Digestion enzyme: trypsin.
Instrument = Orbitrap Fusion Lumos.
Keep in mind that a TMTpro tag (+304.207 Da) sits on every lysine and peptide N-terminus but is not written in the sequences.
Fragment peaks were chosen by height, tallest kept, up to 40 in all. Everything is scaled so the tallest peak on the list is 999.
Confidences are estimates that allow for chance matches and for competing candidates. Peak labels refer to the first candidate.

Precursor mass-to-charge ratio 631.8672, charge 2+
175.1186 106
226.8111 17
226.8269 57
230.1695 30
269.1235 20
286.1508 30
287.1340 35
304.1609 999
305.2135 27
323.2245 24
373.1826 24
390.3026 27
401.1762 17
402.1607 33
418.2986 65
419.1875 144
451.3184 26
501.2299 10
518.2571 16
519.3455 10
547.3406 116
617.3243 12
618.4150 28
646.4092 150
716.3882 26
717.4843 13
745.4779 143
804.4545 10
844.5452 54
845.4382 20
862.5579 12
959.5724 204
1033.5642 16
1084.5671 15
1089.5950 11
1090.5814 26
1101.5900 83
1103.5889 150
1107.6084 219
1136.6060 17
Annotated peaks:
- y1, 175.1186
- y2-H2O, 286.1508
- y2-NH3, 287.1340
- y2, 304.1609
- whole tag, 305.2135
- a1, 390.3026
- y3-H2O, 401.1762
- y3-NH3, 402.1607
- b1, 418.2986
- y3, 419.1875
- y4-NH3, 501.2299
- y4, 518.2571
- a2, 519.3455
- b2, 547.3406
- y5, 617.3243
- a3, 618.4150
- b3, 646.4092
- y6, 716.3882
- a4, 717.4843
- b4, 745.4779
- b5, 844.5452
- y7, 845.4382
- b6, 959.5724
First choice: LEVVVN(deam)ER
Confidence: 99%
Next best: none
Formula: C49[13C]7H96N12[15N]2O18
Calculated monoisotopic mass: 1261.7203 Da
Share of listed intensity explained: 75%
Bonds covered: 7 of 7
Neutral mass: 1261.720 Da
Order not shown by the fragments: none